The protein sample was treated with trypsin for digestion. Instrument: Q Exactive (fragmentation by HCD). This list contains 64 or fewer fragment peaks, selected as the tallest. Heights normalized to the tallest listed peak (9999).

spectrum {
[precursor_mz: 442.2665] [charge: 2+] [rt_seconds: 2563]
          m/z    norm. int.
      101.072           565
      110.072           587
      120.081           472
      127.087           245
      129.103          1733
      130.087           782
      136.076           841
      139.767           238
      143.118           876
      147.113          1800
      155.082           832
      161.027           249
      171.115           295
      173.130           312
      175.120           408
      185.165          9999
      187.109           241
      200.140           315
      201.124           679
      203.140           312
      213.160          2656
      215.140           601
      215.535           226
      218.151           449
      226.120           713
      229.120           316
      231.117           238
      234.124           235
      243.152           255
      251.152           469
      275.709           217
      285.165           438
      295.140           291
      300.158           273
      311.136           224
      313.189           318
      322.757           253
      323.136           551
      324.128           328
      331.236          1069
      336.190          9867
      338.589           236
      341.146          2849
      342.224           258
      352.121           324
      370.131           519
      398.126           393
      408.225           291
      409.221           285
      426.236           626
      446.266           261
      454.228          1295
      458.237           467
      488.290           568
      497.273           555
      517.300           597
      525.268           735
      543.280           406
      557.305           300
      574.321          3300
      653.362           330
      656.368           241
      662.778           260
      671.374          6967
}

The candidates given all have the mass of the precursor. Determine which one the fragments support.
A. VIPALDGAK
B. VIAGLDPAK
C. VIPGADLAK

VIPGADLAK, listed as C.

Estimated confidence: 0.99
Assigned peaks: 127.09: int(PG-CO), 129.10: y1-H2O, 130.09: y1-NH3, 147.11: y1, 155.08: int(PG), 185.17: a2, 200.14: y2-H2O, 201.12: y2-NH3, 213.16: b2, 218.15: y2, 226.12: int(PGA), 229.12: int(DL), 300.16: int(ADL), 331.24: y3, 336.19: y7²⁺, 341.15: int(PGAD), 446.27: y4, 454.23: int(PGADL), 517.30: y5, 525.27: int(PGADLA), 574.32: y6, 653.36: y7-H2O, 671.37: y7